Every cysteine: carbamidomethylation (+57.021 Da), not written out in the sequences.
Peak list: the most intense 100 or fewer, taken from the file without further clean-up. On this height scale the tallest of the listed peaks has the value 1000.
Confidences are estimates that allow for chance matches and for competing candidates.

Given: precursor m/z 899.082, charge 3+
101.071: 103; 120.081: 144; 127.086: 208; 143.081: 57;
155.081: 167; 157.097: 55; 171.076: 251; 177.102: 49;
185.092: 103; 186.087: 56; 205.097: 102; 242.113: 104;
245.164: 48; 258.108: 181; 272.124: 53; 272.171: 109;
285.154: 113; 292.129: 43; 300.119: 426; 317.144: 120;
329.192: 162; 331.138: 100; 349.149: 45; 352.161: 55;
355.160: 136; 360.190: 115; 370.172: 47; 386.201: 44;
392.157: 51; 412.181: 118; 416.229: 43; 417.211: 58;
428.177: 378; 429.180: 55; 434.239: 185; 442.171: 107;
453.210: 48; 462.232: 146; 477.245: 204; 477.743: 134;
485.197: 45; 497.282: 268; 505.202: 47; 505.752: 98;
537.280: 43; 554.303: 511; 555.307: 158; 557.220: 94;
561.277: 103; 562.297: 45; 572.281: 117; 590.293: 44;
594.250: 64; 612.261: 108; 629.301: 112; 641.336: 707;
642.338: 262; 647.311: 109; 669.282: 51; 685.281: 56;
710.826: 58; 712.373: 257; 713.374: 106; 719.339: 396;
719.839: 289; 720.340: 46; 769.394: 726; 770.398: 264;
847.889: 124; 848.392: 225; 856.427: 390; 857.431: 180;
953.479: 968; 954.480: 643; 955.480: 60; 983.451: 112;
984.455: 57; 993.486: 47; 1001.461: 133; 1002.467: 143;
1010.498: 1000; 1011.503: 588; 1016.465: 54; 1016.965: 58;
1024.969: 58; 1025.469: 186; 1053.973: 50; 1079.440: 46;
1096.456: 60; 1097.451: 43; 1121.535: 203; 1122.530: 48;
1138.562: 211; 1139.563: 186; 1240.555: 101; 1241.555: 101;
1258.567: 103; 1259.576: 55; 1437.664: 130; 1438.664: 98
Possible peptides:
  GFSGLQGPP[Oxidation]GSP[Oxidation]GSP[Oxidation]GEQGPSGASGPAGPR: weak
  GFSGLQGP[Oxidation]PGSP[Oxidation]GSP[Oxidation]GEQGPSGASGPAGPR: weak
Too few site-determining ions to place the modification firmly.
Species: Mus musculus | Precursor neutral mass: 2694.224 Da
Ions assigned for the leading candidate:
mz,ion
101.07,Q immonium
120.08,F immonium
127.09,int(GP-CO)
143.08,int(P[Oxidation]G-CO)
155.08,int(GP)
157.10,int(PS-CO)
171.08,int(P[Oxidation]G)
177.10,a_2
185.09,int(PS)
186.09,int(QG)
205.10,b_2
242.11,int(GPS)
258.11,int(EQ)
272.17,y_2
292.13,b_3
300.12,int(P[Oxidation]GE)
329.19,y_3
331.14,b_4-H2O
349.15,b_4
355.16,int(PP[Oxidation]GS)
370.17,int(QGPS)
386.20,int(SGLQ)
412.18,int(EQGP)
428.18,int(P[Oxidation]GEQ)
429.18,int(P[Oxidation]GEQ) isotope
434.24,a_5
462.23,b_5
477.25,y_11++
477.74,y_11++ isotope
485.20,int(P[Oxidation]GEQG)
497.28,y_5
505.75,y_12++
537.28,y_6-NH3
554.30,y_6
555.31,y_6 isotope
557.22,int(P[Oxidation]GSP[Oxidation]GE)
562.30,a_6
572.28,b_6-H2O
590.29,b_6
629.30,b_7-H2O
641.34,y_7
642.34,y_7 isotope
647.31,b_7
710.83,y_16-NH3++
712.37,y_8
713.37,y_8 isotope
719.34,y_16++
719.84,y_16++ isotope
720.34,y_16++ 2nd isotope
769.39,y_9
770.40,y_9 isotope
847.89,y_19++
848.39,y_19++ isotope
856.43,y_10
857.43,y_10 isotope
953.48,y_11
954.48,y_11 isotope
955.48,y_11 2nd isotope
983.45,b_11-H2O
984.46,b_11-H2O isotope
1001.46,b_11
1002.47,b_11 isotope
1010.50,y_12
1011.50,y_12 isotope
1024.97,y_23++
1121.54,y_13-NH3
1122.53,y_13-NH3 isotope
1138.56,y_13
1139.56,y_13 isotope
1240.56,b_14-H2O
1241.56,b_14-H2O isotope
1258.57,b_14
1259.58,b_14 isotope
1437.66,y_16
1438.66,y_16 isotope

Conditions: The biological source of the sample is Mus musculus. The study asks how far estrogen deprivation drives skin ageing by comparing mechanics and composition of skin from young, chronologically aged and ovariectomised mice. Skin proteins were extracted with urea and analysed by label-free LC-MS/MS proteomics. Conditions of this sample: material: ventral skin; extract: urea extraction. Measurements were performed with Q Exactive as the instrument.